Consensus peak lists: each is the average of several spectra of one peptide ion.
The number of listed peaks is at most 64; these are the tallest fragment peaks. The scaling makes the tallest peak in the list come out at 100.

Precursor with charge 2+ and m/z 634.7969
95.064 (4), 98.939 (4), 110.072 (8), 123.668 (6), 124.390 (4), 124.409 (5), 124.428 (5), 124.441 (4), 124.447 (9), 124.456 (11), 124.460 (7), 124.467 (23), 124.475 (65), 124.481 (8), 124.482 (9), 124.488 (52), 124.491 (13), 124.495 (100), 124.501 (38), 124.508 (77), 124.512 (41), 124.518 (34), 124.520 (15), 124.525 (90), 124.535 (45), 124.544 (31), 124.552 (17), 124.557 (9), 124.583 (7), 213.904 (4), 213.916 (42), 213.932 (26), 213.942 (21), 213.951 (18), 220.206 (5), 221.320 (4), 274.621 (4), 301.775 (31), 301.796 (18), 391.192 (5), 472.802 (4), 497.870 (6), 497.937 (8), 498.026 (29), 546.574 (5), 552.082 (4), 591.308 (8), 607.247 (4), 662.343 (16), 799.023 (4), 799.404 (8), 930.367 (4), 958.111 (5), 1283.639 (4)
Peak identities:
- 391.192: y3
- 591.308: y5
- 662.343: y6
- 799.404: y7
- 607.247: b5
- 110.072: imm. H
Best match: E(pyro)ETQHATVSER - 90%
Bonds covered: 4 of 10; Organism: Escherichia coli; Residues whose order the peaks leave open: E1-Q4, T7-V8, S9-R11

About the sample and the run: The sample originates from Escherichia coli. The data were collected using HCD fragmentation.